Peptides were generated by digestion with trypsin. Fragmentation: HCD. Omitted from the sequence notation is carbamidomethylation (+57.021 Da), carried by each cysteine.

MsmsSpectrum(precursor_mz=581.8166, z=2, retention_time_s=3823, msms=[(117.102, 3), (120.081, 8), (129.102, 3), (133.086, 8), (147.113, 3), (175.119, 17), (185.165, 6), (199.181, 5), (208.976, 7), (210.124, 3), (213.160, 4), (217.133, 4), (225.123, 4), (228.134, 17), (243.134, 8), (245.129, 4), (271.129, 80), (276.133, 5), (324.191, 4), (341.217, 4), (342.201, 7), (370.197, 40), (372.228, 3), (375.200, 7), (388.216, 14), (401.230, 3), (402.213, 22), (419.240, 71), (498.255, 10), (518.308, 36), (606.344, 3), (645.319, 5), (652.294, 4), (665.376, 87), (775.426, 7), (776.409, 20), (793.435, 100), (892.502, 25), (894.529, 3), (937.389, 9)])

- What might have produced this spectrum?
  [+42.0106]-DIVQFVPFR (0.99)

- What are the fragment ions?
  793.435,y6+
665.376,y5+
271.129,b2+
419.240,y3+
370.197,b3+
518.308,y4+
892.502,y7+
402.213,y3-NH3+
776.409,y6-NH3+
175.119,y1+
228.134,internal-VQ
498.255,b4+
120.081,imm. F
243.134,a2+
342.201,a3+
375.200,internal-VQF
185.165,internal-IV-CO
645.319,b5+
276.133,internal-QF
245.129,internal-PF
341.217,internal-IVQ
213.160,internal-IV
217.133,internal-PF-CO
401.230,y3-H2O+

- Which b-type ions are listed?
  b2, b3, b4 and b5.

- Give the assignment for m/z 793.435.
  Ion y6+ is the peak at m/z 793.435: the last 6 residues (QFVPFR), charge 1+.

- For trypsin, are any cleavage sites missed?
  No missed sites.

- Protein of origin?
  Copine-3 (CPNE3, O75131), residues 485 to 493 (shared; other genes: 7).